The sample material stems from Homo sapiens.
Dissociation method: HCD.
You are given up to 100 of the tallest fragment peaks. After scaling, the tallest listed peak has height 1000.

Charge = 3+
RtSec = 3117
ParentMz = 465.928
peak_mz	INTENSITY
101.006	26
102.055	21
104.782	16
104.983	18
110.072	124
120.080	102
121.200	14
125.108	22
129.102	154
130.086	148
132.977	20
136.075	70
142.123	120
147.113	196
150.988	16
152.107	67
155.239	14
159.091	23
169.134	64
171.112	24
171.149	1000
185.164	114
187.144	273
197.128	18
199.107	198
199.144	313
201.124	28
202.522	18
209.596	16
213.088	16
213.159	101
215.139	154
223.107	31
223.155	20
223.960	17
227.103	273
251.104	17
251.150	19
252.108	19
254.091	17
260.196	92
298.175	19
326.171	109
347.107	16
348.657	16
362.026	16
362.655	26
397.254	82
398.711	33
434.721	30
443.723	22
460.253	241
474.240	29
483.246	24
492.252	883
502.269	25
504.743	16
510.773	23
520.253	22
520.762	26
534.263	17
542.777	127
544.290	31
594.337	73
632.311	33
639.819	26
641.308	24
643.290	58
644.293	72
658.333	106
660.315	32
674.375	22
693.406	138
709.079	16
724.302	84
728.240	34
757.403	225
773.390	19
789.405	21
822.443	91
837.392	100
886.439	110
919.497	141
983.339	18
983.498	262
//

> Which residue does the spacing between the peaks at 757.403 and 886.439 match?
The spacing of 129.036 matches glutamate (E), whose residue mass is 129.043.

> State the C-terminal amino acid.
Residue: lysine (K).

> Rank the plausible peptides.
VVLTPEVNM[Oxidation]HIK
Probability: 0.99

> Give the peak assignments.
{"102.06": "immonium E", "110.07": "immonium H", "129.10": "y1-H2O", "130.09": "y1-NH3", "147.11": "y1", "171.11": "int TP-CO", "171.15": "a2", "185.16": "int VL-CO", "187.14": "int LT-CO", "197.13": "int LT-H2O", "199.11": "int TP", "199.14": "b2", "213.16": "int VL", "215.14": "int LT", "223.16": "int HI-CO", "227.10": "int PE", "251.15": "int HI", "260.20": "y2", "326.17": "int PEV", "397.25": "y3", "434.72": "y7-H2O^2+", "443.72": "y7^2+", "460.25": "parent-NH3^3+", "483.25": "y8-H2O^2+", "492.25": "y8^2+", "510.77": "y9-CH4SO^2+", "534.26": "y9-NH3^2+", "542.78": "y9^2+", "544.29": "y4", "594.34": "y5-CH4SO", "641.31": "y5-NH3", "658.33": "y5", "693.41": "y6-CH4SO", "724.30": "int PEVNM[Oxidation]H", "757.40": "y6", "822.44": "y7-CH4SO", "886.44": "y7", "919.50": "y8-CH4SO", "983.50": "y8"}

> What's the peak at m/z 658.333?
What appears at m/z 658.333 is y5, namely the last 5 residues (NMHIK), charge 1+.